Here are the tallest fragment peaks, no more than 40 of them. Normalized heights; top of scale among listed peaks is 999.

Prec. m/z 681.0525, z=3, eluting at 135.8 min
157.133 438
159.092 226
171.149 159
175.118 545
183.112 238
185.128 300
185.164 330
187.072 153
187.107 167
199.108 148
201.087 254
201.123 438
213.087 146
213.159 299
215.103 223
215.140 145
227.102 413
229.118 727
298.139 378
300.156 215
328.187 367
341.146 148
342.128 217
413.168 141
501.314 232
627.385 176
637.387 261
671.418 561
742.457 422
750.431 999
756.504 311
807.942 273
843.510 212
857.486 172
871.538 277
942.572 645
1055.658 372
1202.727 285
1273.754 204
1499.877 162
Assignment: LDVVDPEAFLADKLNLLR
Estimated confidence: 0.90
Modified residues: none
Molecular formula: C93H153N23O28
Monoisotopic mass: 2040.1255 Da
Mass error: +5.0 ppm
Cleavages seen: 11 of 17
Observed mass: 2040.136 Da
Ions assigned:
ion	m/z
int LA-CO	157.133
y1	175.118
int LA	185.128
int AD	187.072
int DV-CO	187.107
int PE-CO	199.108
int EA	201.087
a2	201.123
int DP	213.087
int DV	215.103
int PE	227.102
b2	229.118
int PEA	298.139
int LAD	300.156
b3	328.187
int DPE	342.128
int DPEA	413.168
y11^2+	637.387
y13^2+	750.431
y6	756.504
y14^2+	807.942
y15^2+	857.486
y7	871.538
y8	942.572
y9	1055.658
y10	1202.727
y11	1273.754
y13	1499.877
Further peaks fit a co-eluting peptide: VLADLEGANADQTAGINIVR (3+, m/z 680.69): b2 213.159, y4 501.314, y6 671.418, y7 742.457, y8 843.510

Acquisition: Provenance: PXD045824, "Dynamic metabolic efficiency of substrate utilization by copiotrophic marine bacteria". The study's record names Alteromonas macleodii and Ruegeria pomeroyi DSS-3. Recorded for this sample: strain: DSS-3; material: cells; medium: glucose + acetate. For digestion, trypsin was used. The instrument was Orbitrap Fusion.